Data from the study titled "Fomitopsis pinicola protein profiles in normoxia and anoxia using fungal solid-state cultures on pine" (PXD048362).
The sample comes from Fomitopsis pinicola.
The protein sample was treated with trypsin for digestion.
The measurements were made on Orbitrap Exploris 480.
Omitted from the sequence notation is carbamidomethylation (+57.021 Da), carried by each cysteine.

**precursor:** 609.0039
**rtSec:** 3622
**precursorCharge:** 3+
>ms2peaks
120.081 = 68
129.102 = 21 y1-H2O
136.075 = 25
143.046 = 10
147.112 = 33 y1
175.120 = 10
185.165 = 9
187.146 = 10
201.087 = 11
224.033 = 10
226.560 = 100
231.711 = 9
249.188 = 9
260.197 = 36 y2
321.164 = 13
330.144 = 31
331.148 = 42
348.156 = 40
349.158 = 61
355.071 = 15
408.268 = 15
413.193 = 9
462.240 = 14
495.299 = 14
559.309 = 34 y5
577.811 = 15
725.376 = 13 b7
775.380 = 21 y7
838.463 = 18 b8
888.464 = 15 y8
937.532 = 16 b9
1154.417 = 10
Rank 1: KALPEEGLVLTDPDSLK [0.90]
PTMs: none; Calculated monoisotopic mass: 1823.9880 Da; Bond coverage: 7 of 16; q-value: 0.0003; Source protein: D-lactate dehydrogenase (cytochrome) (FOMPIDRAFT_134292, S8ESF5); Protein positions: 75-91; Observed mass: 1823.990 Da; Order taken from the database: K1-G7, T11-D12, P13-S15